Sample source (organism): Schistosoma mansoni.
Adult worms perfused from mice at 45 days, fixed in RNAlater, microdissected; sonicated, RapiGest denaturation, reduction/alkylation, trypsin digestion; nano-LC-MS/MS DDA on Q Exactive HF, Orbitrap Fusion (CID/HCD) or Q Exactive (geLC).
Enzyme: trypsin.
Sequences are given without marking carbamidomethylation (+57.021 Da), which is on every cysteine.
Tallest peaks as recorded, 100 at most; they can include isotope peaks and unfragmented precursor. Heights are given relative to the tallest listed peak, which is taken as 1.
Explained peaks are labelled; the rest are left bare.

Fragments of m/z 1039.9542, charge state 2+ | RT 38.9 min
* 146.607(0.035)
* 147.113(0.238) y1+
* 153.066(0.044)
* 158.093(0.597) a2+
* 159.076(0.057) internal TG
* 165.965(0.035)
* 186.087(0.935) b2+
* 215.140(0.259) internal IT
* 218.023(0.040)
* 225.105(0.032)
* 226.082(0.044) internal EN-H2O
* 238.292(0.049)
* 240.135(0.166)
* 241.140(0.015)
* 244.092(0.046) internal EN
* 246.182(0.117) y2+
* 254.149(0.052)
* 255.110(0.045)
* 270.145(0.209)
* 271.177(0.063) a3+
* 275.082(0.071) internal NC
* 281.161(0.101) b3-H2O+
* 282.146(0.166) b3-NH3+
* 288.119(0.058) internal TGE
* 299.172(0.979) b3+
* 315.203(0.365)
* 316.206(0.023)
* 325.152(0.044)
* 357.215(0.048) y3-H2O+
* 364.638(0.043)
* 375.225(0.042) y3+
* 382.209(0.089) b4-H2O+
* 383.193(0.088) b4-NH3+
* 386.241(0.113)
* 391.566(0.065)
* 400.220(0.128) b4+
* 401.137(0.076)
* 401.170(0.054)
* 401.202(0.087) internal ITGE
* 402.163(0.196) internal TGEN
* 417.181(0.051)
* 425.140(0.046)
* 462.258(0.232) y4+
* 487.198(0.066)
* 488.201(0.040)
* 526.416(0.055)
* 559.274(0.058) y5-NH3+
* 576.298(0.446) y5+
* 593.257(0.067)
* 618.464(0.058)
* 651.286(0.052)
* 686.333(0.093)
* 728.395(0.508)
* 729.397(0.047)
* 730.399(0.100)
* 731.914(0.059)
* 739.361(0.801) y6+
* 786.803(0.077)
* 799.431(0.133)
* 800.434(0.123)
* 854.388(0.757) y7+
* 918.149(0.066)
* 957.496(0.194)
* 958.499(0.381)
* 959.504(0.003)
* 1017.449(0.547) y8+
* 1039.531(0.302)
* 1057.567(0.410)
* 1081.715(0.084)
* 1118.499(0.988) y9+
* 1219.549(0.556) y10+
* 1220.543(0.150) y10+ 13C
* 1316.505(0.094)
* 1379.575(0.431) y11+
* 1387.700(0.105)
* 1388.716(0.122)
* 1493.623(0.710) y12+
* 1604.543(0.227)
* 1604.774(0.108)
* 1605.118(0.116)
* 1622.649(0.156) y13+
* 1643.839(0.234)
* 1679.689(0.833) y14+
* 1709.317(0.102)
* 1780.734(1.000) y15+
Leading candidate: NAITGENCTTYDYNSEVK
Reliability: confident, 99%
Mods: only the fixed ones
Calculated mass: 2077.8899 Da
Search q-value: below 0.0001
Source protein: CLASP_N domain-containing protein (A0A3Q0KPP7)
Protein positions: 241-258
Organism: Schistosoma mansoni
Measured neutral mass: 2077.894 Da
Stretches of unproven order: N1-A2
Likely interfering peptide: LSSM(+15.99)PSACAVVSAAPSSAAPAK, charge 2, m/z 1038.51; its peaks: 315.203 is y3+, 386.241 is y4+, 728.395 is y8+, 799.431 is y9+, 957.496 is y11+